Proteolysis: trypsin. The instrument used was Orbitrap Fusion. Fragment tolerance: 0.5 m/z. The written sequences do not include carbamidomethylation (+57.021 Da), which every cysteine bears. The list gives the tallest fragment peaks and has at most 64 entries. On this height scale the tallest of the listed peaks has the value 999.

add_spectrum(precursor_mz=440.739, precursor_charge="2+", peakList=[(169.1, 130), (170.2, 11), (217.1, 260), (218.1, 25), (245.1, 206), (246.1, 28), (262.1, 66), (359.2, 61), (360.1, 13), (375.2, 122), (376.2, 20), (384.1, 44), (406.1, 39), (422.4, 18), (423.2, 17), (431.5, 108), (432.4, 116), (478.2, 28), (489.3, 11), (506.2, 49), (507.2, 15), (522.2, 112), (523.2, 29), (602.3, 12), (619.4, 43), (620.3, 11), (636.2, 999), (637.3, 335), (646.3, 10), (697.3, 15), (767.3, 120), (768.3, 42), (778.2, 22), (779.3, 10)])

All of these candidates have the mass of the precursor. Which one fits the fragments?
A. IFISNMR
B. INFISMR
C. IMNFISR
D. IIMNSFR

IMNFISR, labeled C.

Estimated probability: 0.99
Peak identities: 217.1 a2, 245.1 b2, 262.1 y2, 359.2 b3, 360.1 b3 13C, 375.2 y3, 376.2 y3 13C, 384.1 y6++, 431.5 p-H2O++, 478.2 a4, 506.2 b4, 507.2 b4 13C, 522.2 y4, 523.2 y4 13C, 636.2 y5, 637.3 y5 13C, 767.3 y6, 768.3 y6 13C